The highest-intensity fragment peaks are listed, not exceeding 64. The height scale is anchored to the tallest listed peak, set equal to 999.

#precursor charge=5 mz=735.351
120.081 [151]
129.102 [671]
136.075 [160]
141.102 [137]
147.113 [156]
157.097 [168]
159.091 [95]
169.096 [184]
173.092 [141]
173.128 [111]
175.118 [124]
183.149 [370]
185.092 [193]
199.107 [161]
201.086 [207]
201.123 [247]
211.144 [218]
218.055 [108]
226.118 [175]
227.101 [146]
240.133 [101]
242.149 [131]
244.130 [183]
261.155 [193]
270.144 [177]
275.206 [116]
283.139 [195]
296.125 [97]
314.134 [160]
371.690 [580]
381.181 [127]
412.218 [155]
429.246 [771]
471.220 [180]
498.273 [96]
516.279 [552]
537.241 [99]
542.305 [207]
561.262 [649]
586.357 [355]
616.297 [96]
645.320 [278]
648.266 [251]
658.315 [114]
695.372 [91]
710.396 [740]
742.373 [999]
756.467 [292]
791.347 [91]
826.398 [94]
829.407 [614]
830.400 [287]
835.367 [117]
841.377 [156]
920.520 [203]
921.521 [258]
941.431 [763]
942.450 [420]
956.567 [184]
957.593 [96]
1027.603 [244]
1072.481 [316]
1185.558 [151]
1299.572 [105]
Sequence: SSRTEPPADMLNGDKSKDSSQSSDPLISPESPANK
Certainty: 90%
Modified residues: none; Calculated mass: 3671.7221 Da; Intensity explained: 61%; Backbone bonds with an ion: 13 of 34; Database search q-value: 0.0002; Precursor neutral mass: 3671.719 Da
Matched peaks:
120.081 [151] (n/a)
129.102 [671] (y1-H2O)
136.075 [160] (n/a)
141.102 [137] (internal PA-CO)
147.113 [156] (y1)
157.097 [168] (internal SP-CO)
159.091 [95] (n/a)
169.096 [184] (internal PA)
173.092 [141] (n/a)
173.128 [111] (internal IS-CO)
175.118 [124] (n/a)
183.149 [370] (internal PL-CO)
185.092 [193] (internal SP)
199.107 [161] (internal EP-CO)
201.086 [207] (n/a)
201.123 [247] (internal IS)
211.144 [218] (internal PL)
218.055 [108] (n/a)
226.118 [175] (n/a)
227.101 [146] (internal EP)
240.133 [101] (n/a)
242.149 [131] (n/a)
244.130 [183] (y2-NH3)
261.155 [193] (y2)
270.144 [177] (n/a)
275.206 [116] (n/a)
283.139 [195] (internal PAN)
296.125 [97] (internal SPE-H2O)
314.134 [160] (internal SPE)
371.690 [580] (y7++)
381.181 [127] (n/a)
412.218 [155] (y4-NH3)
429.246 [771] (y4)
471.220 [180] (b9++)
498.273 [96] (n/a)
516.279 [552] (y5)
537.241 [99] (n/a)
542.305 [207] (n/a)
561.262 [649] (b5)
586.357 [355] (n/a)
616.297 [96] (n/a)
645.320 [278] (y6)
648.266 [251] (n/a)
658.315 [114] (b6)
695.372 [91] (n/a)
710.396 [740] (n/a)
742.373 [999] (y7)
756.467 [292] (n/a)
791.347 [91] (n/a)
826.398 [94] (b8)
829.407 [614] (y8)
830.400 [287] (n/a)
835.367 [117] (n/a)
841.377 [156] (n/a)
920.520 [203] (n/a)
921.521 [258] (n/a)
941.431 [763] (b9)
942.450 [420] (n/a)
956.567 [184] (n/a)
957.593 [96] (n/a)
1027.603 [244] (n/a)
1072.481 [316] (b10)
1185.558 [151] (b11)
1299.572 [105] (n/a)

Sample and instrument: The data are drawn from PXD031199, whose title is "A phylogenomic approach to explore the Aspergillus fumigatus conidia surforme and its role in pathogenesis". The sample: material: conidial surface peptides (trypsin shaving); medium: potato dextrose agar. Peptides were produced with trypsin as the protease. Tandem mass spectra were obtained on Q Exactive HF.